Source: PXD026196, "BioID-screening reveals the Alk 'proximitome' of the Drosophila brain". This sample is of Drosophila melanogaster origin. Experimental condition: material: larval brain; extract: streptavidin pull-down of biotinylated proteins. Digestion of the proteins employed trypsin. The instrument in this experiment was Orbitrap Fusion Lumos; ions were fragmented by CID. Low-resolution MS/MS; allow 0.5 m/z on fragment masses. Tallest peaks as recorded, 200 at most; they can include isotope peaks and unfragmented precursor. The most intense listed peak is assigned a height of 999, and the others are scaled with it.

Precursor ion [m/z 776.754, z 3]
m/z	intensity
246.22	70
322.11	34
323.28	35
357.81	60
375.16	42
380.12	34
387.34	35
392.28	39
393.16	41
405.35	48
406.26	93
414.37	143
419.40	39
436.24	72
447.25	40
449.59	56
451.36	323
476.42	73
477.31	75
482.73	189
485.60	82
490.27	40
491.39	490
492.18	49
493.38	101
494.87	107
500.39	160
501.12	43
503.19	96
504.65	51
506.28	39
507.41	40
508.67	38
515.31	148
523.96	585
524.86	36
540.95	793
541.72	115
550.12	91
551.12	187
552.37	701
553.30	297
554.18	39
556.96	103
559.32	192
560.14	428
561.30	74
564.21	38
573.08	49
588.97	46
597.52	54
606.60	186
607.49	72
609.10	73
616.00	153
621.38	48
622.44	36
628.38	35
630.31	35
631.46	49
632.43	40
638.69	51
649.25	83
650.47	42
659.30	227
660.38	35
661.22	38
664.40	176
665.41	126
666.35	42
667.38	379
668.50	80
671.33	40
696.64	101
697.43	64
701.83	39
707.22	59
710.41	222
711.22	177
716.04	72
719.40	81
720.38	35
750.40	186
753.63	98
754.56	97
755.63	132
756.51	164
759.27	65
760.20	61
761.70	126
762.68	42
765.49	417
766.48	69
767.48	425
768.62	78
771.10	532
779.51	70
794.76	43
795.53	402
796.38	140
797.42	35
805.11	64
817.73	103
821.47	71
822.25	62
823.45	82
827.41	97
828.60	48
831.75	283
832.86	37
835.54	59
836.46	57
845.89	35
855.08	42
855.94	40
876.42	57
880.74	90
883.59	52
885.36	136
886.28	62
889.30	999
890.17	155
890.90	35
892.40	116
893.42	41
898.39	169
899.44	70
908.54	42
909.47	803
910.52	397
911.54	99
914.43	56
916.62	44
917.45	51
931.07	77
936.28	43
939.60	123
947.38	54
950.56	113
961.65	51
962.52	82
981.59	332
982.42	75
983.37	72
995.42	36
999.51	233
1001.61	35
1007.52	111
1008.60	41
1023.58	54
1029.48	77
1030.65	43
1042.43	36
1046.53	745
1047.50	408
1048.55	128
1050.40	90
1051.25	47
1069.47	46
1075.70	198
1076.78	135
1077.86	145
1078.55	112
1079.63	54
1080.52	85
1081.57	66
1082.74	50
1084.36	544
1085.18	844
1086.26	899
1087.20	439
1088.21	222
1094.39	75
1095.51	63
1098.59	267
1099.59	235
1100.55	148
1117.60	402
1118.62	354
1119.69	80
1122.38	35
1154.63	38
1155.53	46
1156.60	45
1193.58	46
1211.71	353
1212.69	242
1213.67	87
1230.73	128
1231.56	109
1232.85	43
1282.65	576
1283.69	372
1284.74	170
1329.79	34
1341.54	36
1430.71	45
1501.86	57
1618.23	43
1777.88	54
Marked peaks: 406.26 = b(1) | 414.37 = b(5)^2 | 451.36 = y(1) | 493.38 = b(2) | 500.39 = b(7)^2 | 523.96 = y(6)^2 | 540.95 = b(8)-H2O^2 | 552.37 = y(2) | 553.30 = y(2) iso1 | 559.32 = y(7)^2 | 606.60 = b(9)^2 | 616.00 = y(8)^2 | 664.40 = b(4) | 667.38 = y(3) | 668.50 = y(3) iso1 | 710.41 = b(11)^2 | 716.04 = y(10)^2 | 767.48 = b(12)^2 | 771.10 = precursor-H2O^3 | 795.53 = y(4) | 796.38 = y(4) iso1 | 827.41 = b(5) | 828.60 = b(5) iso1 | 831.75 = b(13)^2 | 889.30 = b(14)^2 | 898.39 = b(6) | 899.44 = b(6) iso1 | 909.47 = y(5) | 910.52 = y(5) iso1 | 939.60 = b(15)^2 | 999.51 = b(7) | 1029.48 = y(6)-NH3 | 1030.65 = y(6)-NH3 iso1 | 1046.53 = y(6) | 1047.50 = y(6) iso1 | 1080.52 = b(8)-H2O | 1098.59 = b(8) | 1117.60 = y(7) | 1118.62 = y(7) iso1 | 1211.71 = b(9) | 1212.69 = b(9) iso1 | 1230.73 = y(8) | 1231.56 = y(8) iso1 | 1282.65 = b(10) | 1283.69 = b(10) iso1 | 1329.79 = y(9) | 1430.71 = y(10) | 1501.86 = y(11)
Best candidate: [TMTpro]-TSGNYATVIAHNQDTK[TMTpro]
Estimated confidence: 0.99
Modified residues: a TMTpro tag on the N-terminus and a TMTpro tag on K16
Formula: C88[13C]14H164N24[15N]4O33
Theoretical neutral mass: 2327.2367 Da
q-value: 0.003
Measured neutral mass: 2327.240 Da